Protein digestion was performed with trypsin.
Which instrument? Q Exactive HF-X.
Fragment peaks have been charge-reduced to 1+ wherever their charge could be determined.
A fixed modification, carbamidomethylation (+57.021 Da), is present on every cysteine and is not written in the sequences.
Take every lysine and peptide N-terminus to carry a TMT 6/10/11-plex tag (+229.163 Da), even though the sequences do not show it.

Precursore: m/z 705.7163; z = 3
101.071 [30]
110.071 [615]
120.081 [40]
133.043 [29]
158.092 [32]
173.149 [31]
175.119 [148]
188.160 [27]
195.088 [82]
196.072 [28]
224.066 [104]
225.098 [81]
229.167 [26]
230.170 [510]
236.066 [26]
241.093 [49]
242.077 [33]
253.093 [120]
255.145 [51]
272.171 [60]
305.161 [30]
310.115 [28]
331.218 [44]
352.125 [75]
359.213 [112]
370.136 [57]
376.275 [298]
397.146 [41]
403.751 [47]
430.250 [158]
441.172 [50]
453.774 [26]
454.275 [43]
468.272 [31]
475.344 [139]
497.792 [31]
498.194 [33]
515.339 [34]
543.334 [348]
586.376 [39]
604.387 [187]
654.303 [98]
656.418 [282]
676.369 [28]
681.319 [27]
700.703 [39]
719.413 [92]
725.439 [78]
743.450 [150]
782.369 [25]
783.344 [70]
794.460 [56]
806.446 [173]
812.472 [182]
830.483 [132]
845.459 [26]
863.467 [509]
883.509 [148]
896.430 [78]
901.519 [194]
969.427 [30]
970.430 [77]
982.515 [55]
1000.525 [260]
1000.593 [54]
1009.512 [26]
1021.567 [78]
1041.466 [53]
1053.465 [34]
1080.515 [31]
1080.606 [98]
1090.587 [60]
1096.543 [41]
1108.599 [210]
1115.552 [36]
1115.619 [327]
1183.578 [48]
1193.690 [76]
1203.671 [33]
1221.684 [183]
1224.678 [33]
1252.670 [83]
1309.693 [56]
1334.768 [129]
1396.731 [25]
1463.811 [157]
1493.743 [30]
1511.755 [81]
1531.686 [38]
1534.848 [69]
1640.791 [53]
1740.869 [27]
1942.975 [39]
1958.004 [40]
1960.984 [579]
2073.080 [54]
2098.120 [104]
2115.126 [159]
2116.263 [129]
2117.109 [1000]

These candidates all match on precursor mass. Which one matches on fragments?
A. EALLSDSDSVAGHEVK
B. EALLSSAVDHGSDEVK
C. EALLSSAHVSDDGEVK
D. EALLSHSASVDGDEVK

Choose B, EALLSSAVDHGSDEVK.

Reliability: near certain, 99%
Peaks accounted for:
y1 376.28
y2 475.34
y3 604.39
y4 719.41
y5 806.45
y6 863.47
y7 1000.53
y8 1115.55
b1 359.21
b2 430.25
b3 543.33
b4 656.42
b5 743.45
b6 830.48
b7 901.52
b8 1000.59
b9 1115.62
b10 1252.67
b11 1309.69
b12 1396.73
b13 1511.76
b14 1640.79
y3-H2O 586.38
y6-H2O 845.46
y7-H2O 982.52
b5-H2O 725.44
b6-H2O 812.47
b7-H2O 883.51
b13-H2O 1493.74
a1 331.22
a3 515.34
a10 1224.68
p 2115.13
internal HG 195.09
internal DH-CO 225.10
internal DH 253.09
internal DHG 310.12
internal DHGS 397.15
immonium H 110.07
intact tag 230.17